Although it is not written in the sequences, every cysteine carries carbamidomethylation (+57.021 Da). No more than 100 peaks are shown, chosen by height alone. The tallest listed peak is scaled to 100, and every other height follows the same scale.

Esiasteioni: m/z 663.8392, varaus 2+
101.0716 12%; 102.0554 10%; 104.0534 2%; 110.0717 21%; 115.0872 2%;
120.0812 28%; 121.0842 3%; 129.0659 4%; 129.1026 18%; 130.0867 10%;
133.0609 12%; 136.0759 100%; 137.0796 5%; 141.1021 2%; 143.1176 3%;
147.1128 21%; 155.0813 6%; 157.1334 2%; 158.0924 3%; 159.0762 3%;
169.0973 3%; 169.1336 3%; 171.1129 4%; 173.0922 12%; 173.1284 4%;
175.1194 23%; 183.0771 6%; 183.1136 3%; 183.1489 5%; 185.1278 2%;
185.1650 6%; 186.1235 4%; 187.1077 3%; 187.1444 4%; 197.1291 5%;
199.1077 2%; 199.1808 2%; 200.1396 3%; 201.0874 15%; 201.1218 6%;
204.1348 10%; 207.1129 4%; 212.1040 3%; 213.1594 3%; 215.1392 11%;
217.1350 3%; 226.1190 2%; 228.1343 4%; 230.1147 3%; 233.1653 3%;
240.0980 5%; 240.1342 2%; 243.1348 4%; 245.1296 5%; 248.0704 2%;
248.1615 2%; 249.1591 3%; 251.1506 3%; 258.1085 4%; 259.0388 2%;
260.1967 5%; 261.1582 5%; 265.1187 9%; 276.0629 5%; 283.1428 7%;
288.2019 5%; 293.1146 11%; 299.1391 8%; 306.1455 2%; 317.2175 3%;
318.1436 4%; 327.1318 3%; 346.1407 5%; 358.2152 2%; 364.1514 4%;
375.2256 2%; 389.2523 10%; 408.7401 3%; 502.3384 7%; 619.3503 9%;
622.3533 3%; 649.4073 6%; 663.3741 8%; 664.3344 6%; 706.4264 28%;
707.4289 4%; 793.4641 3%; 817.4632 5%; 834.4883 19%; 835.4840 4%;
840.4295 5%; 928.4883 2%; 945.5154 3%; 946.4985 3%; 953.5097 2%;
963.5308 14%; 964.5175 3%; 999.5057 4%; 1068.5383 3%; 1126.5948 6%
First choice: EAYEQGFITLR (0.99)
Modified residues: none
Explained intensity: 56%
Bond coverage: 9 of 10
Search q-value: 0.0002
Fragment ions:
101.0716: Imm-Q
102.0554: a1
120.0812: Imm-F
121.0842: Imm-F 13C
136.0759: Imm-Y
137.0796: Imm-Y 13C
158.0924: y1-NH3
173.0922: a2
175.1194: y1
183.0771: b2-H2O
187.1444: int. IT-CO
197.1291: int. IT-H2O
201.0874: b2
215.1392: int. IT
230.1147: int. EQ-CO
240.0980: int. EQ-H2O
258.1085: int. EQ
265.1187: int. YE-CO
288.2019: y2
293.1146: int. YE
346.1407: b3-H2O
364.1514: b3
389.2523: y3
408.7401: y7-H2O²⁺
502.3384: y4
649.4073: y5
706.4264: y6
707.4289: y6 13C
817.4632: y7-NH3
834.4883: y7
835.4840: y7 13C
945.5154: y8-H2O
946.4985: y8-NH3
963.5308: y8
1126.5948: y9

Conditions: The study covers Caenorhabditis elegans and Homo sapiens. Digest: trypsin. Acquisition details: instrument Q Exactive HF, fragmentation HCD.